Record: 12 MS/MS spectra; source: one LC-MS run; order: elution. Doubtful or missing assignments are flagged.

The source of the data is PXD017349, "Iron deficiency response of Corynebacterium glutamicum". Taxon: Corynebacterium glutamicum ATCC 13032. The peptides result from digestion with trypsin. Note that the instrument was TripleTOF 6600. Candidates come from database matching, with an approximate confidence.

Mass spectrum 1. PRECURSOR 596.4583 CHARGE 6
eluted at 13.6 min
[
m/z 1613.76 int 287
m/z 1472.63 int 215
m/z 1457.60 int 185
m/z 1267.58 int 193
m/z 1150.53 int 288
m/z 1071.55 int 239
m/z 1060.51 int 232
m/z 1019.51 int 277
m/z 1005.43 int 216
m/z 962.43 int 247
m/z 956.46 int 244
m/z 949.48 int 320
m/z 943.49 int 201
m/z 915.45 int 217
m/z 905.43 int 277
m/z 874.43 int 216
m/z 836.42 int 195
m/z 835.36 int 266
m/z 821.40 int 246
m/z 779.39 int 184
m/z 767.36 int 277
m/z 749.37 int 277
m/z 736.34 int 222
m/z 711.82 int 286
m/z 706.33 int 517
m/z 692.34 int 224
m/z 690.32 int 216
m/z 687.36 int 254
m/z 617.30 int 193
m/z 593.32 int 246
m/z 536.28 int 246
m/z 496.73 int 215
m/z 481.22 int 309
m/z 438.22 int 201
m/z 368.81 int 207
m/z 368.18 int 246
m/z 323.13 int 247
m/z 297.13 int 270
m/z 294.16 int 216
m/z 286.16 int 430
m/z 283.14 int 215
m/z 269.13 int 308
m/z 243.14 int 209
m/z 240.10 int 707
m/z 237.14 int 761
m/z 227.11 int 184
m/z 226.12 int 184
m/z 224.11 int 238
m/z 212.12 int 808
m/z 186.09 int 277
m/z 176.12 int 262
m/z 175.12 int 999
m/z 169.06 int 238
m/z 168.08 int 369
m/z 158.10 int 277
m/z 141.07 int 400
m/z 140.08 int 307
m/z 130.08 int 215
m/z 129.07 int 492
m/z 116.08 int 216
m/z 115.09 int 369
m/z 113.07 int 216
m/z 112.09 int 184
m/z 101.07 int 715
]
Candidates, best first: unidentified

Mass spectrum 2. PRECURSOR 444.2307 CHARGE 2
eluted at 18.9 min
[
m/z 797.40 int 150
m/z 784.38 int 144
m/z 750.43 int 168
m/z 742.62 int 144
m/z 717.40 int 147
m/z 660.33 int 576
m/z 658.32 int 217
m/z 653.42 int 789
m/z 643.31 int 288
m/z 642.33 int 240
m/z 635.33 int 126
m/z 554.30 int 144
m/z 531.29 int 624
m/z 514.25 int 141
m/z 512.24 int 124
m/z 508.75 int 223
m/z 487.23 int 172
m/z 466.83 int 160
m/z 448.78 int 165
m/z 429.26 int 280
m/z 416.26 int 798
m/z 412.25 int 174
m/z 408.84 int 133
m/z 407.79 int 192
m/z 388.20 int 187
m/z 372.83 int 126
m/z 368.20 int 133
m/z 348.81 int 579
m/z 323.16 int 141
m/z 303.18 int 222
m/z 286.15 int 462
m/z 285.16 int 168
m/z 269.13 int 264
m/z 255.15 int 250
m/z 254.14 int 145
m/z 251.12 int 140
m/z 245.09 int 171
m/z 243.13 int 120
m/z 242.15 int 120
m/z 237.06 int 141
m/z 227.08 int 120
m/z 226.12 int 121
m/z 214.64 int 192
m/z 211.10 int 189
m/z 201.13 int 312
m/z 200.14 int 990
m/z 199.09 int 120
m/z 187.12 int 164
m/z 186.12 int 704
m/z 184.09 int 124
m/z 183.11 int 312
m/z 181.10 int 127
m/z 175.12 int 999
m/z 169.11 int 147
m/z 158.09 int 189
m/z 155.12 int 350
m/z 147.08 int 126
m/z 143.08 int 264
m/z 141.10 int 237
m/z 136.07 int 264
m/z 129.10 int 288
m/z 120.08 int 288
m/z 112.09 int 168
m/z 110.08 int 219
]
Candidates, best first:
  NIEDIQR | 90%
Elemental formula: C36H62N12O14; Calculated monoisotopic mass: 886.4508 Da; Taxon: Corynebacterium glutamicum
Ions assigned: 175.12 -> y1, 303.18 -> y2, 416.26 -> y3, 531.29 -> y4, 660.33 -> y5, 158.09 -> y1-NH3, 286.15 -> y2-NH3, 642.33 -> y5-H2O, 643.31 -> y5-NH3, 200.14 -> a2, 112.09 -> immonium R-NH3

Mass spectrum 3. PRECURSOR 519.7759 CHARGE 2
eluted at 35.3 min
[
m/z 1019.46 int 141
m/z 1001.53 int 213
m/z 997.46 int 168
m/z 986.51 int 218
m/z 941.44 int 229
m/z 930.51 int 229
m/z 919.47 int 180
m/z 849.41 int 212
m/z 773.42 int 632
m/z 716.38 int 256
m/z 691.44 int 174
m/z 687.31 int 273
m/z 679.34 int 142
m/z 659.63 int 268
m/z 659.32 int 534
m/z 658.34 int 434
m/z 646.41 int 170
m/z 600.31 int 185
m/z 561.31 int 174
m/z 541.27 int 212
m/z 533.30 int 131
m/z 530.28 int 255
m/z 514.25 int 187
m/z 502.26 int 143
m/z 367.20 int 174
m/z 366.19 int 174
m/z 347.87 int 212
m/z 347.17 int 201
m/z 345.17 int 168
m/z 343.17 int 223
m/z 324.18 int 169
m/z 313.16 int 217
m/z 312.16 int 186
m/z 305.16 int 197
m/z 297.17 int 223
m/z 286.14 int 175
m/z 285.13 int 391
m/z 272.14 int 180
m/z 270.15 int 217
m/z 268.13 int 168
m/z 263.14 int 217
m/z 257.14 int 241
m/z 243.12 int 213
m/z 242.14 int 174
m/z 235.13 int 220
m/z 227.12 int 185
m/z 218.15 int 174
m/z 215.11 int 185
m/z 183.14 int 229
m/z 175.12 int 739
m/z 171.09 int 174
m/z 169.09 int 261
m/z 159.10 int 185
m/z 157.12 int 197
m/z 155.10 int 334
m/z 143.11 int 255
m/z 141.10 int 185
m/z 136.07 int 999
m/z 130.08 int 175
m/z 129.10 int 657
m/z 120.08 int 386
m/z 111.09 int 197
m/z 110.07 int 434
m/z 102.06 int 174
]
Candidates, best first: no confident match

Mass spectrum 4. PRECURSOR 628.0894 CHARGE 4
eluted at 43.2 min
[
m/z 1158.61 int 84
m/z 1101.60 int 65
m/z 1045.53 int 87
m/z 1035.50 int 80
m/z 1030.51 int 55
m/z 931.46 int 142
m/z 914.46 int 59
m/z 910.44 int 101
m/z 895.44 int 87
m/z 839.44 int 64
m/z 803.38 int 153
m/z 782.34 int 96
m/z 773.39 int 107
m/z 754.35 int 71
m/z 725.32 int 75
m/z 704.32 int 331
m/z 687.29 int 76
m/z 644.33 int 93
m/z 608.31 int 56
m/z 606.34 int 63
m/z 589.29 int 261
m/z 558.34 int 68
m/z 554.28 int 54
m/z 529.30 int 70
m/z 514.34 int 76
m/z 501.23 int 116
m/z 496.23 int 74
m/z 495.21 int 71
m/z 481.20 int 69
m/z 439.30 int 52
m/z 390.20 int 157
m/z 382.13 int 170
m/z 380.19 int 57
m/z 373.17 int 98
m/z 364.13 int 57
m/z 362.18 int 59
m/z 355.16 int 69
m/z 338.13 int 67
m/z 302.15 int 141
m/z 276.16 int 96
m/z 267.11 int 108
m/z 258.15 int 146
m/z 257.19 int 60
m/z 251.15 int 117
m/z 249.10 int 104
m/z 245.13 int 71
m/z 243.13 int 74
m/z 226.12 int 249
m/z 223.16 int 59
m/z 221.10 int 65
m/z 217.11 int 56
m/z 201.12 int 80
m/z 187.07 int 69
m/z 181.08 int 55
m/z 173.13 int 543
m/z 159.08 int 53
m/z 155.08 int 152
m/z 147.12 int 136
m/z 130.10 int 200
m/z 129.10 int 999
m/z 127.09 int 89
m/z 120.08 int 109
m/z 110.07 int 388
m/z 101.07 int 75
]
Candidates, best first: unknown

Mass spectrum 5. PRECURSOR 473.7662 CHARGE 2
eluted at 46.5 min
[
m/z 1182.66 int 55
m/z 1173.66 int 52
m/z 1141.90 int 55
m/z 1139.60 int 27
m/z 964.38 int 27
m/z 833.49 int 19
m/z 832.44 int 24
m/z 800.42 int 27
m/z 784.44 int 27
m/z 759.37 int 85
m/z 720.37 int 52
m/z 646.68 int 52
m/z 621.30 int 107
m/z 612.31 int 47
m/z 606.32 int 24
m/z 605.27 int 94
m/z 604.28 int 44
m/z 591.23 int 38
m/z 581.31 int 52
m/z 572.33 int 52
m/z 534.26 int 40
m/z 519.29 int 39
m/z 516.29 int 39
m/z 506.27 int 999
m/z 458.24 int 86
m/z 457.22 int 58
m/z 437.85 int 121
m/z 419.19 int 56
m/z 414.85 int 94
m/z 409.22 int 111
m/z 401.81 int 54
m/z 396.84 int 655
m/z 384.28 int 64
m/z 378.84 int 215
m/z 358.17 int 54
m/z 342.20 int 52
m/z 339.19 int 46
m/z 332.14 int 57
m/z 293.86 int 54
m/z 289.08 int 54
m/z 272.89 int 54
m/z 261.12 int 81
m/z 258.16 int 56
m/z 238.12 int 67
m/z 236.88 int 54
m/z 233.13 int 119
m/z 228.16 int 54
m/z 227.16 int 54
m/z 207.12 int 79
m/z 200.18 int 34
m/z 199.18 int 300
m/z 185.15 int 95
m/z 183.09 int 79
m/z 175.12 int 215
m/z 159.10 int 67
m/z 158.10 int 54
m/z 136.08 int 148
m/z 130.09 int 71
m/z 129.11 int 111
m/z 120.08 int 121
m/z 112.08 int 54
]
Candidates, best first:
  LLVDPYAR | 70%
  none of these | 30%
Ions assigned: 175.12 -> y1, 409.22 -> y3, 506.27 -> y4, 621.30 -> y5, 720.37 -> y6, 158.10 -> y1-NH3, 604.28 -> y5-NH3, 199.18 -> a2, 136.08 -> immonium Y

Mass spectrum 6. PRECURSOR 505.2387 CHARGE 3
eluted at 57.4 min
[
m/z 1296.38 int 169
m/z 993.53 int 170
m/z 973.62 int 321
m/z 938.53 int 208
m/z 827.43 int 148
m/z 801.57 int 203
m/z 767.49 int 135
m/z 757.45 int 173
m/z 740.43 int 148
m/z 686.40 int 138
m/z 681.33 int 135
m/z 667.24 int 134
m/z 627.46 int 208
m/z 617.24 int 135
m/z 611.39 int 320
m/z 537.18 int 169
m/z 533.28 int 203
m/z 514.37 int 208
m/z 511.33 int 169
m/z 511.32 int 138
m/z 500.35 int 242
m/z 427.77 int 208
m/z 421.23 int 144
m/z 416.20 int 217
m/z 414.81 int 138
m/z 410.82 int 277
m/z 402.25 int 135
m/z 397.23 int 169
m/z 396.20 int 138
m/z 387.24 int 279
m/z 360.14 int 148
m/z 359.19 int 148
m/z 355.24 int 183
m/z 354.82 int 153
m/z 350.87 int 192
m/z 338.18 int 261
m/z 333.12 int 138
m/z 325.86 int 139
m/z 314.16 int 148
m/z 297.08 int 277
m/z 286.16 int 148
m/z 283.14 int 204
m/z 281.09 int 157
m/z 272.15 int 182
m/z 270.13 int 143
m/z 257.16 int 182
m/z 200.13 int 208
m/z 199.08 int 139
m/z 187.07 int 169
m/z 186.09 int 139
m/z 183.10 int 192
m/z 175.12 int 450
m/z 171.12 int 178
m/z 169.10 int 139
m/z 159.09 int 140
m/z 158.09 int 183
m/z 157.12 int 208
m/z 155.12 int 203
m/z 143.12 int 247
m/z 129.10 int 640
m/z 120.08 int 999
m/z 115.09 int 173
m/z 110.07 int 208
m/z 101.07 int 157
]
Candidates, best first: unassigned

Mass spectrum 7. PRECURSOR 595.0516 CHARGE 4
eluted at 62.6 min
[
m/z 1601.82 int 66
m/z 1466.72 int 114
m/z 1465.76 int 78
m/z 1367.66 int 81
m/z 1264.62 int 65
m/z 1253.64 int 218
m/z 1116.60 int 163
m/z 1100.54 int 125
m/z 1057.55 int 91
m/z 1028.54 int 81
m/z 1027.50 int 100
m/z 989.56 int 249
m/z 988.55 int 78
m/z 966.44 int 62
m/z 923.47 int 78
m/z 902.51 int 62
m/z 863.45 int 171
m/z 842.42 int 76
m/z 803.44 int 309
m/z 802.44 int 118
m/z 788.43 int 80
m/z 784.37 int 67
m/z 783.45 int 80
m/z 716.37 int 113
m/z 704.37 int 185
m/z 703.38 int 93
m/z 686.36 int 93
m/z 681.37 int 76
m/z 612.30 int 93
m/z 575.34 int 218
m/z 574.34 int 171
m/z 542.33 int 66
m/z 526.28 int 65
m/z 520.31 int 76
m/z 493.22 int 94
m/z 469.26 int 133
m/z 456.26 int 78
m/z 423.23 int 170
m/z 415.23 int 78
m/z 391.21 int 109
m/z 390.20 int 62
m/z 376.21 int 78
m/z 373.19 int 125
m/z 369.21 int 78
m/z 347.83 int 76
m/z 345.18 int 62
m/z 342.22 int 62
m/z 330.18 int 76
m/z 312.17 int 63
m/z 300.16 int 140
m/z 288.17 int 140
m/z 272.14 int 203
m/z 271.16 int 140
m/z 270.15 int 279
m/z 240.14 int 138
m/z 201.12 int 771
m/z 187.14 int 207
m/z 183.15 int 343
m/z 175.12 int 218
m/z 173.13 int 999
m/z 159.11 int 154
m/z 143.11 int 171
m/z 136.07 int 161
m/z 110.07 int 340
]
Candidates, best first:
  DIPLSGITDPDHPRFNEAGAVR | 40%
  none of these | 60%
Ions assigned: 175.12 -> y1, 716.37 -> y7, 863.45 -> y8, 1116.60 -> y10, 1253.64 -> y11, 526.28 -> b5, 456.26 -> y5-NH3, 201.12 -> a2, 110.07 -> immonium H

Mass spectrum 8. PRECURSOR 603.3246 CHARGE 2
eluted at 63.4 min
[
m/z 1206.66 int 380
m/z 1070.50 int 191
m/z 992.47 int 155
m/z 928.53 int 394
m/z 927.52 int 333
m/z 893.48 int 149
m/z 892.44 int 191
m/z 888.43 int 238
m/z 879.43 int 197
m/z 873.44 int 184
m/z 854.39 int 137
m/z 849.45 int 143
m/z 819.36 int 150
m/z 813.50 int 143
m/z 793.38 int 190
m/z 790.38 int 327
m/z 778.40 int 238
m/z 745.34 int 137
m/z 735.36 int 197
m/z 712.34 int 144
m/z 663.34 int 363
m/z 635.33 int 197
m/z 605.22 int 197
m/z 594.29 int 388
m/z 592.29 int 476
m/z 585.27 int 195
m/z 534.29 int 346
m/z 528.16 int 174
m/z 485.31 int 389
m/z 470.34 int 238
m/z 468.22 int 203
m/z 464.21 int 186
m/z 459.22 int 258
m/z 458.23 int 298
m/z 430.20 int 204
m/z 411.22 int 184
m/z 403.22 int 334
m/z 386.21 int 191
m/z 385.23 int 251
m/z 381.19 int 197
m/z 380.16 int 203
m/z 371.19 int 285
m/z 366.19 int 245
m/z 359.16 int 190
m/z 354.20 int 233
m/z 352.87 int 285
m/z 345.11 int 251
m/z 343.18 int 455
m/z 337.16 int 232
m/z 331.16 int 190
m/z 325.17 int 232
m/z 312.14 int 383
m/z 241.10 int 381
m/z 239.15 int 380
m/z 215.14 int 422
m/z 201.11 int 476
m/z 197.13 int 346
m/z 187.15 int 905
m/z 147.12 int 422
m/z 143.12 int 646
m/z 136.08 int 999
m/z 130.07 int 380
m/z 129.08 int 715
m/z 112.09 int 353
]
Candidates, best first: no peptide assigned

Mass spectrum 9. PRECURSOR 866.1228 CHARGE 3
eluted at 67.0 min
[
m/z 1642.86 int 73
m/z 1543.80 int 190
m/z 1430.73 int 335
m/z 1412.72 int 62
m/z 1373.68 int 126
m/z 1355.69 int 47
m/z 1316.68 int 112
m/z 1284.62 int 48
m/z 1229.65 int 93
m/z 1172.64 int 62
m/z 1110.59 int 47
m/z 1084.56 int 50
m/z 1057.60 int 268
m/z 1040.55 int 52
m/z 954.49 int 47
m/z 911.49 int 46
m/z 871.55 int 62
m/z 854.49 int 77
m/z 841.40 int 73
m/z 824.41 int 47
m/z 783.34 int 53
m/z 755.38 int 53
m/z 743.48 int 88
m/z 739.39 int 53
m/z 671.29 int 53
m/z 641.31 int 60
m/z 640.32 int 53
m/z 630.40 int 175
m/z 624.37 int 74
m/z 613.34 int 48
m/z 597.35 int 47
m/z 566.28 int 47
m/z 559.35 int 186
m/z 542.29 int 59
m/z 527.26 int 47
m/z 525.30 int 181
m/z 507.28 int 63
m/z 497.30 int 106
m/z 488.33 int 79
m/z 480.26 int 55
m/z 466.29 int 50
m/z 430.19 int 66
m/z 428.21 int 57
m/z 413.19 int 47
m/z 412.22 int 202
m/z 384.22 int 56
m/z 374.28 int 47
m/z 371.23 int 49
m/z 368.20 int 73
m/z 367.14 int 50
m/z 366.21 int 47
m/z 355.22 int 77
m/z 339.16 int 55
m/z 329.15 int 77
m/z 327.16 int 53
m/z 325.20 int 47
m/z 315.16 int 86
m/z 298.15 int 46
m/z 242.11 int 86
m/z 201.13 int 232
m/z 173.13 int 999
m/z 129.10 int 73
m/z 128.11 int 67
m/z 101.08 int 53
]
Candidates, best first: not identified

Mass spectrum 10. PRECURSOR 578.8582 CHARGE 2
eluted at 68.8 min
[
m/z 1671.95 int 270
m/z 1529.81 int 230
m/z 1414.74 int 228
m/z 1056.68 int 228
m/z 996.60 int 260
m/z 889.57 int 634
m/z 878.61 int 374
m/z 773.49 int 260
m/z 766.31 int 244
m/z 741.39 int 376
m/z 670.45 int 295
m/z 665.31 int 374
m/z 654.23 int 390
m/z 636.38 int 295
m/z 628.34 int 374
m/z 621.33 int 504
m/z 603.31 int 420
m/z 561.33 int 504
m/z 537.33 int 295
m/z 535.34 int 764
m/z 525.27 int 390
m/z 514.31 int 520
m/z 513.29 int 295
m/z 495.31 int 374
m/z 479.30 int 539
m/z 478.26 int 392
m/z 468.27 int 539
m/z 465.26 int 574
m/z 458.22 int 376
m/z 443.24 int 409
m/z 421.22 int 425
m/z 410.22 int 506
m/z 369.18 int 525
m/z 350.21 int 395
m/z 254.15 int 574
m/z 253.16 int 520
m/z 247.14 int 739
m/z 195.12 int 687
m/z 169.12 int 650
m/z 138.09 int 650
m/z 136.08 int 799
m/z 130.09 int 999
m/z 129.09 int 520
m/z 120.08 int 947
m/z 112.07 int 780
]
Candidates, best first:
  ALAAGVLGFLPK | 50%
  none of these | 50%
Ions assigned: 561.33 -> y5, 773.49 -> y7, 120.08 -> immonium F

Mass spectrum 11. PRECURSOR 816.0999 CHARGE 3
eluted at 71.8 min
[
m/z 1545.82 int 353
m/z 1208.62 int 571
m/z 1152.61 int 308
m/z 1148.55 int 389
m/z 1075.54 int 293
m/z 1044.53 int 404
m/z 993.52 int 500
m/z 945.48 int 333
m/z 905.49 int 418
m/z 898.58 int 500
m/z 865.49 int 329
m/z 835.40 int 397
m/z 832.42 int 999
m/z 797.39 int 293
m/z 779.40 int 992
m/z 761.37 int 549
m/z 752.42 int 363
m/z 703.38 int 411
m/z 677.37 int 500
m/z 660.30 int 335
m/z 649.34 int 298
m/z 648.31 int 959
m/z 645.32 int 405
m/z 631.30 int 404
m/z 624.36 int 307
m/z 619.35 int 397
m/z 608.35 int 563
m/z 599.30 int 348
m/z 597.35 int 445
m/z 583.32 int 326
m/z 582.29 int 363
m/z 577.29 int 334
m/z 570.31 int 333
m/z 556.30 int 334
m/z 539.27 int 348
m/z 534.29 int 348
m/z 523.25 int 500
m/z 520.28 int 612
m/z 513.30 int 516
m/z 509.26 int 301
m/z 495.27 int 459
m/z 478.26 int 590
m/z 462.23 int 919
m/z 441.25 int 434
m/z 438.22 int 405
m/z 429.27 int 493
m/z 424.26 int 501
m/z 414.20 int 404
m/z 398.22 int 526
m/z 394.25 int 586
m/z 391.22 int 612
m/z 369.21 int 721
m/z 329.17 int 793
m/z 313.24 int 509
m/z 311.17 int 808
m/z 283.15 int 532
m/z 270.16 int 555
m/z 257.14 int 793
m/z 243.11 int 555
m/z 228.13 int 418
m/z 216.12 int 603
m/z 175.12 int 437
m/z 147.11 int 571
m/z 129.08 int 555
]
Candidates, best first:
  AILTNLAAGGVEQGASTINQQYVK | 60%
  none of these | 40%
Ions assigned: 147.11 -> y1, 779.40 -> y6, 1208.62 -> y11, 513.30 -> b5, 520.28 -> y4-NH3

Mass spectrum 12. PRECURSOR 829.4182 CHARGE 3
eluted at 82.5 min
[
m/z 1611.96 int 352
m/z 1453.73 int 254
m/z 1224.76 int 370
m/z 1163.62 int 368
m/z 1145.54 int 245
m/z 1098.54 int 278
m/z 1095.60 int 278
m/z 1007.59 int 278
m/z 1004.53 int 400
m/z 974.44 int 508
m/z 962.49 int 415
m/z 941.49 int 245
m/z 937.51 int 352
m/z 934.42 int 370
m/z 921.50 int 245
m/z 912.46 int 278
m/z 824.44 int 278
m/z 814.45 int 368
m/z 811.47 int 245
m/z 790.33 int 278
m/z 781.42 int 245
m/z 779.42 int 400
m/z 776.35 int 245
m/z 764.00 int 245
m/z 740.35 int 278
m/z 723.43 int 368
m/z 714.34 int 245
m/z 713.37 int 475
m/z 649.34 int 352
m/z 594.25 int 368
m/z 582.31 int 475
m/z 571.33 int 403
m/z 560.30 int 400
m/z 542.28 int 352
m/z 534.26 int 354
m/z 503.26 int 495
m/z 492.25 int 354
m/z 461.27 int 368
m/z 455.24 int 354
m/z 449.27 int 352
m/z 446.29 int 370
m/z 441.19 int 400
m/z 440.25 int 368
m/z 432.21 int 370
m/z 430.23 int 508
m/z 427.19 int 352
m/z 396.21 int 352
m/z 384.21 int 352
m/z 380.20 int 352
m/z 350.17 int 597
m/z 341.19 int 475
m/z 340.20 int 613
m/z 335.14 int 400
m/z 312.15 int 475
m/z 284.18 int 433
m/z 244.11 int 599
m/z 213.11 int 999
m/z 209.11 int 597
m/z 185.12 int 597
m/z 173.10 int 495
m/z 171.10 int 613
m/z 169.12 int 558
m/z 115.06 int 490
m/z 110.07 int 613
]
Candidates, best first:
  STIPDVFTSEVFPEISGTKEFR | 60%
  none of these | 40%
Ions assigned: 824.44 -> y7, 937.51 -> y8, 1163.62 -> y10, 582.31 -> y10++